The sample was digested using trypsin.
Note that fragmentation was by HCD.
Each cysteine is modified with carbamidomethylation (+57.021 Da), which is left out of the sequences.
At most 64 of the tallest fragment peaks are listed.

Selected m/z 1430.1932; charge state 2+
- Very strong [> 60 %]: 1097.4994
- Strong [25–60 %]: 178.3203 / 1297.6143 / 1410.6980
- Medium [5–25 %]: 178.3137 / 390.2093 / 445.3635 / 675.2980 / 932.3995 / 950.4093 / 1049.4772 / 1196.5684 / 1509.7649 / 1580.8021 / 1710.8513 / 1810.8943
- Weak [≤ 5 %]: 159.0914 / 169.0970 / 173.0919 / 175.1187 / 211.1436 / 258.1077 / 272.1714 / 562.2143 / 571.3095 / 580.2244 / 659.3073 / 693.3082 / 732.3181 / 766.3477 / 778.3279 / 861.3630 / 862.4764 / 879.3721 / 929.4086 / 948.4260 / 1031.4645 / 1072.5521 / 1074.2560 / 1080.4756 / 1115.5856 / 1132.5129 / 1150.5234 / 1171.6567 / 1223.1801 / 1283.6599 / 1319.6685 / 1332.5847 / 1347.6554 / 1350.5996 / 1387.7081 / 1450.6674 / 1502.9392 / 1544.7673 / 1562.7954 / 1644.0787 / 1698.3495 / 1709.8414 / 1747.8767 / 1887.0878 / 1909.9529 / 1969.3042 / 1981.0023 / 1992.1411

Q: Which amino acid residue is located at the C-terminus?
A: Arginine, R.

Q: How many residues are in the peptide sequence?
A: Its length is 26 residues.

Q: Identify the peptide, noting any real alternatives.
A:
#1 TAEDYLGEAVTEAVITVPAYFNDSQR - firm, 99%

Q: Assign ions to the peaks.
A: 1097.50 -> y9 | 1297.61 -> y11 | 1410.70 -> y12 | 1196.57 -> y10 | 1810.89 -> y16 | 1509.76 -> y13 | 1580.80 -> y14 | 1049.48 -> b10 | 390.21 -> y3 | 950.41 -> b9 | 932.40 -> b9-H2O | 1710.85 -> y15 iso1 | 675.30 -> b6-H2O | 1909.95 -> y17 | 1080.48 -> y9-NH3 | 766.35 -> y6 | 1132.51 -> b11-H2O | 1350.60 -> b13 | 1709.84 -> y15 | 175.12 -> y1 | 693.31 -> b6 | 879.37 -> b8 | 929.41 -> y7 | 1031.46 -> b10-H2O | 732.32 -> b7-H2O | 1981.00 -> y18 | 861.36 -> b8-H2O | 580.22 -> b5 | 562.21 -> b5-H2O | 169.10 -> PA internal | 258.11 -> GEA internal | 1562.80 -> y14-H2O | 1150.52 -> b11 | 173.09 -> b2 | 1332.58 -> b13-H2O

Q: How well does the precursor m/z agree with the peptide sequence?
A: Calculation gives m/z 1430.1878, hence an error of +3.8 ppm.

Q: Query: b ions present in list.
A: b2, b5, b6, b8, b9, b10, b11 and b13.